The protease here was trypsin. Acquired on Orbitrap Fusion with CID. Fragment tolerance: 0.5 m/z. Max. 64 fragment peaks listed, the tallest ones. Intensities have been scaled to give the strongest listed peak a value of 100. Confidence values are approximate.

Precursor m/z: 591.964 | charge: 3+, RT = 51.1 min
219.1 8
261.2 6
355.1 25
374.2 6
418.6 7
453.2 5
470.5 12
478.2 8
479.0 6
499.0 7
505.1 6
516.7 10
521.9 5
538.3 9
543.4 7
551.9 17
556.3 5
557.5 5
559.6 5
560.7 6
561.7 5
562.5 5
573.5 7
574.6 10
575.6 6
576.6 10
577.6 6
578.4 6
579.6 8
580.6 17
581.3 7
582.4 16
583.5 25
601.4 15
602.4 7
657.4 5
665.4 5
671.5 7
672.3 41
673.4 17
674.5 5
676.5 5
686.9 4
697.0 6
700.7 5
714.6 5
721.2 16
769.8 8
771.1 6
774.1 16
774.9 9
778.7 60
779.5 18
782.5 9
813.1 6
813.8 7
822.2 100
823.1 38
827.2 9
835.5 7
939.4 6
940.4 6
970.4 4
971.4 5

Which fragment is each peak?
261.2 (y3 +GGK) | 374.2 (y4 +I) | 601.4 (y6 +NL) | 672.3 (y7 +A) | 835.5 (y8 +Y) | 583.5 (y11++ +SNE) | 721.2 (y13++ +FK) | 778.7 (y14++ +D) | 822.2 (y15++ +S) | 219.1 (b2 +MS) | 939.4 (b8) | 470.5 (b8++) | 551.9 (b9++ +Y) | 574.6 (y11-H2O++) | 602.4 (y6 M+1) | 673.4 (y7 M+1)

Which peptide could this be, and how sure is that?
MSDFKSNEYANLIGGK
Posterior probability: 0.99
Runners-up: none

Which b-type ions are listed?
b2, b8 and b9.

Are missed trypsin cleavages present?
1, after K5.